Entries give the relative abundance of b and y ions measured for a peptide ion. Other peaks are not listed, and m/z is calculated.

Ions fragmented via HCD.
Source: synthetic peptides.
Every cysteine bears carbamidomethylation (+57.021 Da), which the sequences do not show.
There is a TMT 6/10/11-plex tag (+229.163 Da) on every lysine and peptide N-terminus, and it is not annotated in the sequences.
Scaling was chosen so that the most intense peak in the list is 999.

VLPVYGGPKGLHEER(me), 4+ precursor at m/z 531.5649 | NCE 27
189.135 (20) = y1
292.643 (90) = y4^2
318.177 (60) = y2
329.239 (40) = b1
377.696 (20) = y6^2
403.570 (140) = y8^3
422.577 (150) = y9^3
441.584 (220) = y10^3
442.323 (709) = b2
447.220 (40) = y3
495.939 (569) = y11^3
556.325 (30) = y7^2
559.680 (70) = b12^3
561.312 (50) = y13^3
584.279 (120) = y4
599.007 (20) = y14^3
602.694 (60) = b13^3
604.851 (300) = y8^2
633.362 (220) = y9^2
638.444 (729) = b4
645.708 (30) = b14^3
661.873 (999) = y10^2
685.434 (20) = b9^2
697.363 (20) = y5
713.945 (50) = b10^2
743.404 (879) = y11^2
754.384 (30) = y6
770.487 (50) = b11^2
792.938 (90) = y12^2
801.507 (40) = b5
858.529 (30) = b6
915.550 (40) = b7

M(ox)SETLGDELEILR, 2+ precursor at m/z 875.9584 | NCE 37
175.119 (999) = y1
288.203 (166) = y2
377.206 (166) = b1
401.287 (416) = y3
643.414 (333) = y5
772.456 (749) = y6
944.505 (166) = y8
1057.589 (166) = y9
1374.711 (83) = y12

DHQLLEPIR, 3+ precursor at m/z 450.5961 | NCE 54
175.119 (330) = y1
193.132 (10) = y3^2
241.632 (110) = b2^2
288.203 (40) = y2
305.661 (50) = b3^2
345.197 (999) = b1
385.256 (140) = y3
482.256 (200) = b2
483.266 (40) = b6^2
514.298 (10) = y4
610.315 (20) = b3
627.382 (10) = y5

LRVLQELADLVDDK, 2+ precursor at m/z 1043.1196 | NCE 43
343.254 (789) = b1
376.276 (999) = y1
491.303 (310) = y2
499.355 (210) = b2
576.869 (20) = b8^2
598.424 (50) = b3
606.330 (80) = y3
634.382 (100) = b9^2
705.398 (40) = y4
711.508 (90) = b4
818.482 (80) = y5
839.566 (30) = b5
933.509 (10) = y6
968.609 (80) = b6
1081.693 (10) = b7
1152.730 (20) = b8
1267.757 (240) = b9
1594.937 (40) = b12
1709.964 (10) = b13

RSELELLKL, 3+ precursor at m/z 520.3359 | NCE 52
132.102 (180) = y1
193.639 (300) = b1^2
237.155 (180) = b2^2
301.677 (999) = b3^2
358.219 (150) = b4^2
422.740 (949) = b5^2
473.303 (90) = b2
479.282 (80) = b6^2
489.360 (749) = y2
602.346 (380) = b3
602.444 (270) = y3
715.430 (140) = b4
844.473 (619) = b5
957.557 (120) = b6

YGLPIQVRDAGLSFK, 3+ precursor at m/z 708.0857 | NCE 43
376.276 (519) = y1
393.234 (340) = b1
450.255 (759) = b2
523.344 (180) = y2
561.827 (10) = y8^2
563.339 (999) = b3
578.856 (40) = b8^2
610.376 (270) = y3
636.369 (80) = b9^2
660.392 (60) = b4
675.391 (20) = y10^2
700.398 (20) = b11^2
723.460 (50) = y4
756.940 (20) = b12^2
773.476 (180) = b5
780.482 (230) = y5
800.456 (20) = b13^2
837.001 (10) = y13^2
851.519 (120) = y6
865.512 (70) = y14^2
901.534 (110) = b6
966.546 (90) = y7
1000.603 (30) = b7

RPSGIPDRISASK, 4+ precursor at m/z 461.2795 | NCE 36
193.639 (120) = b1^2
232.158 (20) = y2^2
242.166 (20) = b2^2
285.682 (20) = b3^2
314.192 (130) = b4^2
368.219 (80) = y8^3
370.219 (160) = b8^3
370.734 (240) = b5^2
376.276 (280) = y1
386.271 (50) = b1
419.261 (20) = b6^2
436.924 (30) = b10^3
445.785 (400) = y6^2
460.603 (10) = b11^3
463.308 (370) = y2
476.774 (500) = b7^2
486.282 (60) = y12^3
489.614 (40) = b12^3
503.298 (80) = y7^2
534.345 (220) = y3
551.825 (999) = y8^2
554.825 (20) = b8^2
608.367 (50) = y9^2
611.367 (130) = b9^2
621.377 (350) = y4
627.378 (30) = b4
636.877 (80) = y10^2
680.393 (50) = y11^2
690.401 (10) = b11^2
728.920 (160) = y12^2
733.917 (40) = b12^2
734.461 (160) = y5
740.462 (60) = b5
952.541 (40) = b7

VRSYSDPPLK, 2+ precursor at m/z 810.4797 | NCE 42
329.239 (70) = b1
376.276 (240) = y1
469.251 (60) = b6^2
485.340 (60) = b2
489.360 (60) = y2
517.777 (10) = b7^2
572.372 (10) = b3
586.413 (280) = y3
683.465 (659) = y4
735.435 (10) = b4
822.467 (50) = b5
937.494 (999) = b6

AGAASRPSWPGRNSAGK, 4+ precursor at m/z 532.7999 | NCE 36
358.229 (133) = b2
372.222 (599) = b6^2
376.276 (266) = y1
429.266 (200) = b3
433.297 (533) = y2
462.588 (67) = y11^3
475.263 (200) = b12^3
500.303 (266) = b4
508.296 (599) = y8^2
513.278 (133) = b13^3
542.288 (67) = b14^3
557.304 (333) = b9^2
567.311 (133) = y14^3
587.335 (133) = b5
601.336 (200) = y9^2
609.997 (133) = y16^3
634.341 (333) = b11^2
644.852 (200) = y10^2
693.378 (999) = y11^2
705.409 (200) = y5

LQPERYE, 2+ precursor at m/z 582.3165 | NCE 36
148.060 (70) = y1
311.124 (150) = y2
343.254 (400) = b1
427.258 (430) = b5^2
467.225 (250) = y3
471.313 (999) = b2
508.790 (60) = b6^2
568.366 (30) = b3
596.267 (20) = y4
693.320 (470) = y5
697.408 (360) = b4
821.379 (300) = y6

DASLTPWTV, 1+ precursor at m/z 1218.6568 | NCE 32
345.197 (120) = b1
405.213 (20) = y3
416.234 (130) = b2
502.266 (90) = y4
503.266 (360) = b3
603.314 (30) = y5
616.350 (599) = b4
716.398 (10) = y6
717.398 (999) = b5
814.451 (30) = b6
1000.530 (80) = b7
1101.578 (40) = b8

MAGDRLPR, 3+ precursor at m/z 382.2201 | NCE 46
136.589 (20) = y2^2
175.119 (999) = y1
193.132 (70) = y3^2
271.182 (140) = y4^2
272.172 (500) = y2
361.211 (350) = b1
380.702 (120) = b5^2
385.256 (190) = y3
392.725 (20) = y7^2
432.248 (220) = b2
489.269 (130) = b3
604.296 (210) = b4